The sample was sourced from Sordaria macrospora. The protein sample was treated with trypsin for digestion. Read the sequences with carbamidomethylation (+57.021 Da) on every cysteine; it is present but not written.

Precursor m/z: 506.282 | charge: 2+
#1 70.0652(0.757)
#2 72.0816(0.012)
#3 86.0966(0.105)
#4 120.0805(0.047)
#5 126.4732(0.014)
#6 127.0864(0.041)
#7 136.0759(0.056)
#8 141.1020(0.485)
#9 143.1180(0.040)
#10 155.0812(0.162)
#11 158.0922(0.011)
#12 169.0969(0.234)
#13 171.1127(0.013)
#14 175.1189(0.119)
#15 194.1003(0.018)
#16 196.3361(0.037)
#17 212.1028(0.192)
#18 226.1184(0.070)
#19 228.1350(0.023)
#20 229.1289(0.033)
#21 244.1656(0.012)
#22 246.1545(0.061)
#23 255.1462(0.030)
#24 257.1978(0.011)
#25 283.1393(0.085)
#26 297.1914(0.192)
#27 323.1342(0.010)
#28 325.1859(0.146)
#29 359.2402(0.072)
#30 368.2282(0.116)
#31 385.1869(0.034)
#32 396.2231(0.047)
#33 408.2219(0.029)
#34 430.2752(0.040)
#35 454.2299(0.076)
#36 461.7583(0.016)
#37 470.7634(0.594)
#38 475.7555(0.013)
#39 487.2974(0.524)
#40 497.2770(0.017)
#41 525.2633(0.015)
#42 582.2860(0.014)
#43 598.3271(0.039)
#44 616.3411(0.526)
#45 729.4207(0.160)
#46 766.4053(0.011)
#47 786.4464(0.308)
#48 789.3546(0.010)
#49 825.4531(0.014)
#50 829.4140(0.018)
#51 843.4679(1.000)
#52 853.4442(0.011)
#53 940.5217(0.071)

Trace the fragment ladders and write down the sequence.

The precursor ion at m/z 506.282 carries charge 2+, so its neutral mass is 1010.549 Da.

Beginning at water plus a proton (19.018), read the y ions from the C-terminus:
y1 175.1189: +156.1011 = R
y2 246.1545: +71.0356 = A
y3 359.2402: +113.0857 = L/I
y4 430.2752: +71.0350 = A
y5 487.2974: +57.0222 = G
y6 616.3411: +129.0437 = E
y7 729.4207: +113.0796 = L/I
y8 786.4464: +57.0257 = G
y9 843.4679: +57.0215 = G
y10 940.5217: +97.0538 = P
From the last y ion to the whole peptide (MH+): 71.04 = A

b ladder, read from the N-terminal end, beginning with a proton (1.007):
b2 169.0969: +168.0896 = a gap, perhaps A + P
b3 226.1184: +57.0215 = G
b4 283.1393: +57.0209 = G
b5 396.2231: +113.0838 = L/I
b6 525.2633: +129.0402 = E
b7 582.2860: +57.0227 = G
b9 766.4053: +184.1193 = a gap, perhaps A + L/I
What is left from the last b ion to MH+ less water: 227.14 = a gap, perhaps A + R, or L/I + N, or Q + V

Matched peptide: APGGLEGAIAR. Calculated mass: 1010.551 Da. The steps do not tell L from I, so the letters chosen there are not shown by the ladders.

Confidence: 0.99
Interpreted peaks: {"175.12": "y1", "246.15": "y2", "359.24": "y3", "430.28": "y4", "487.30": "y5", "616.34": "y6", "729.42": "y7", "786.45": "y8", "843.47": "y9", "940.52": "y10", "470.76": "y10²⁺", "169.10": "b2", "226.12": "b3", "283.14": "b4", "396.22": "b5", "525.26": "b6", "582.29": "b7", "766.41": "b9", "158.09": "y1-NH3", "229.13": "y2-NH3", "598.33": "y6-H2O", "825.45": "y9-H2O", "461.76": "y10-H2O²⁺", "141.10": "a2", "255.15": "a4", "368.23": "a5", "497.28": "parent-H2O²⁺", "127.09": "int PG-CO", "143.12": "int GL-CO", "155.08": "int PG", "171.11": "int GL", "212.10": "int PGG", "228.14": "int GGL", "325.19": "int PGGL", "454.23": "int PGGLE", "70.07": "immonium P", "86.10": "immonium L/I"}